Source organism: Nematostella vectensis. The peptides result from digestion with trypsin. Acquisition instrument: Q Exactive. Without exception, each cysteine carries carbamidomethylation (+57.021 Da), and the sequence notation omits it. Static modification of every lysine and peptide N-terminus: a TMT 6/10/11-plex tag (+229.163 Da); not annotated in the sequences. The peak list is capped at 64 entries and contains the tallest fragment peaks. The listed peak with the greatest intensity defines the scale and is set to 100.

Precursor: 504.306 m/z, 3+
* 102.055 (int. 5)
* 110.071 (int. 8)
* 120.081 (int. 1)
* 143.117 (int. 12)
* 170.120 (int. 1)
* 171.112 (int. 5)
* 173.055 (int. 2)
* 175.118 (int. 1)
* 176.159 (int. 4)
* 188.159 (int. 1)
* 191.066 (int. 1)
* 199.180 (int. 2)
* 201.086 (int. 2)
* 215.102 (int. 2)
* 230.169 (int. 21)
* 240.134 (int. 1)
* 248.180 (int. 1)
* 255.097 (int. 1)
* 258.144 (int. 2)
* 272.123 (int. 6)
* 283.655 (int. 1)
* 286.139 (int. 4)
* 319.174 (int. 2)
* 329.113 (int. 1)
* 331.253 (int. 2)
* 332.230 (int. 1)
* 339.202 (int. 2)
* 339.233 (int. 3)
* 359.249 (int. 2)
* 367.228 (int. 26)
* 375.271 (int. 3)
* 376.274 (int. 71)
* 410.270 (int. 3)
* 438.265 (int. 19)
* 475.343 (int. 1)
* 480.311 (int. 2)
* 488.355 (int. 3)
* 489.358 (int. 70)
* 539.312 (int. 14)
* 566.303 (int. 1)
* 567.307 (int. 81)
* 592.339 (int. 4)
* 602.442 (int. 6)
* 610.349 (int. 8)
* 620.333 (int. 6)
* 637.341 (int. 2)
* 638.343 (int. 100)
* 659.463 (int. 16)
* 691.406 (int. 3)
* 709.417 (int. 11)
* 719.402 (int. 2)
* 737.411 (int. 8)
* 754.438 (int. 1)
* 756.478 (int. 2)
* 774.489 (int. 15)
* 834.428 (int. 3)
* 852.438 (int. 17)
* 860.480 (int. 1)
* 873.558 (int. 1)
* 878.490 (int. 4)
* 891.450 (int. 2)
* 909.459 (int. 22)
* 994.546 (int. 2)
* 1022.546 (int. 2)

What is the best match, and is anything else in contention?
- HAEAVDGLLK [99%]

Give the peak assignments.
102.055 E immonium, 110.071 H immonium, 143.117 internal AV-CO, 171.112 internal AV, 173.055 internal DG, 201.086 internal AE, 215.102 internal VD, 230.169 cleaved tag, 272.123 internal AEA, 286.139 internal AVD, 339.233 a(1), 359.249 y(1)-NH3, 367.228 b(1), 376.274 y(1), 410.270 a(2), 438.265 b(2), 489.358 y(2), 539.312 a(3), 567.307 b(3), 602.442 y(3), 610.349 a(4), 620.333 b(4)-H2O, 638.343 b(4), 659.463 y(4), 709.417 a(5), 719.402 b(5)-H2O, 737.411 b(5), 756.478 y(5)-H2O, 774.489 y(5), 834.428 b(6)-H2O, 852.438 b(6), 873.558 y(6), 891.450 b(7)-H2O, 909.459 b(7), 994.546 a(8), 1022.546 b(8)

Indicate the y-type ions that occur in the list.
y1, y2, y3, y4, y5 and y6.

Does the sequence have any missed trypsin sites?
Zero.

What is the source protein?
Dihydroorotate dehydrogenase (quinone), mitochondrial (NEMVEDRAFT_v1g171857, A7SLG1), residues 102 to 111.